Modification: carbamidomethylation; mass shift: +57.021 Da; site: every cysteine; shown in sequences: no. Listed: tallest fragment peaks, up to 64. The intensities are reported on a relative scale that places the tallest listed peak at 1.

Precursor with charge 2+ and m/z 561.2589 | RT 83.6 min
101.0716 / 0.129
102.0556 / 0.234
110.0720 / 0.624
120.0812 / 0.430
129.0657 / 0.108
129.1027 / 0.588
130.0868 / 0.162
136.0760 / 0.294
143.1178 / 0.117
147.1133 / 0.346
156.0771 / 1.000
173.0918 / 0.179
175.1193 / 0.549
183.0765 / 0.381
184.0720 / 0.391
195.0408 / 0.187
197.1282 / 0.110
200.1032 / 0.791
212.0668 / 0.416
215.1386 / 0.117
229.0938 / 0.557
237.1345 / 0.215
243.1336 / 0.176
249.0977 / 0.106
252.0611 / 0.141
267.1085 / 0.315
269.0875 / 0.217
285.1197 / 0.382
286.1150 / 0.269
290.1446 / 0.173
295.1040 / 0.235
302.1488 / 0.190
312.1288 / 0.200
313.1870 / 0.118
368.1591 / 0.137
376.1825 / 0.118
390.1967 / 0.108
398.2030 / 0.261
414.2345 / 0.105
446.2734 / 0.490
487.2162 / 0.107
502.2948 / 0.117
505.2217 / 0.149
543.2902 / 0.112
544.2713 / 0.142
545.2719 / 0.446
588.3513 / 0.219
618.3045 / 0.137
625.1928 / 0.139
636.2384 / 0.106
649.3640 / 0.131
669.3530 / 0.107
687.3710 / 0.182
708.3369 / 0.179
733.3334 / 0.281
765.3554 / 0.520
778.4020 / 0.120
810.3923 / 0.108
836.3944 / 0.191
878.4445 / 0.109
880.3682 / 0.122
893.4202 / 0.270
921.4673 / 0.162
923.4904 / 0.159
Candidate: NNGAGYFLEH
ID confidence: 0.90
Competing matches: none
PTMs: none | Theoretical neutral mass: 1120.4938 Da | Error: +8.4 ppm | Matched intensity: 42% | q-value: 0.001 | Protein: Cytochrome b-c1 complex subunit 1, mitochondrial (UQCRC1, P31930) | Location: 86-95 | Taxon: Homo sapiens | Neutral mass: 1120.503 Da
Peak identities:
101.0716 / 0.129 "?"
102.0556 / 0.234 "immonium E"
110.0720 / 0.624 "immonium H"
120.0812 / 0.430 "immonium F"
129.0657 / 0.108 "?"
129.1027 / 0.588 "?"
130.0868 / 0.162 "?"
136.0760 / 0.294 "immonium Y"
143.1178 / 0.117 "?"
147.1133 / 0.346 "?"
156.0771 / 1.000 "y1"
173.0918 / 0.179 "?"
175.1193 / 0.549 "?"
183.0765 / 0.381 "?"
184.0720 / 0.391 "?"
195.0408 / 0.187 "?"
197.1282 / 0.110 "?"
200.1032 / 0.791 "?"
212.0668 / 0.416 "b2-17"
215.1386 / 0.117 "?"
229.0938 / 0.557 "b2"
237.1345 / 0.215 "?"
243.1336 / 0.176 "?"
249.0977 / 0.106 "?"
252.0611 / 0.141 "?"
267.1085 / 0.315 "y2-18"
269.0875 / 0.217 "b3-17"
285.1197 / 0.382 "y2"
286.1150 / 0.269 "b3"
290.1446 / 0.173 "?"
295.1040 / 0.235 "?"
302.1488 / 0.190 "?"
312.1288 / 0.200 "?"
313.1870 / 0.118 "?"
368.1591 / 0.137 "int. GYF"
376.1825 / 0.118 "?"
390.1967 / 0.108 "?"
398.2030 / 0.261 "y3"
414.2345 / 0.105 "?"
446.2734 / 0.490 "?"
487.2162 / 0.107 "?"
502.2948 / 0.117 "?"
505.2217 / 0.149 "?"
543.2902 / 0.112 "?"
544.2713 / 0.142 "?"
545.2719 / 0.446 "y4"
588.3513 / 0.219 "?"
618.3045 / 0.137 "?"
625.1928 / 0.139 "?"
636.2384 / 0.106 "?"
649.3640 / 0.131 "?"
669.3530 / 0.107 "?"
687.3710 / 0.182 "?"
708.3369 / 0.179 "y5"
733.3334 / 0.281 "?"
765.3554 / 0.520 "y6"
778.4020 / 0.120 "?"
810.3923 / 0.108 "?"
836.3944 / 0.191 "y7"
878.4445 / 0.109 "?"
880.3682 / 0.122 "?"
893.4202 / 0.270 "y8"
921.4673 / 0.162 "?"
923.4904 / 0.159 "?"

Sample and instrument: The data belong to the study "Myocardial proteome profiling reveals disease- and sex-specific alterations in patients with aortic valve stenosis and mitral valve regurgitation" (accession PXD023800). Species: Homo sapiens. Sample conditions: run type: pooled QC; method: Q Exactive HF-X, label-free data-dependent acquisition, unfractionated. enzyme=trypsin. Note that fragmentation was by HCD.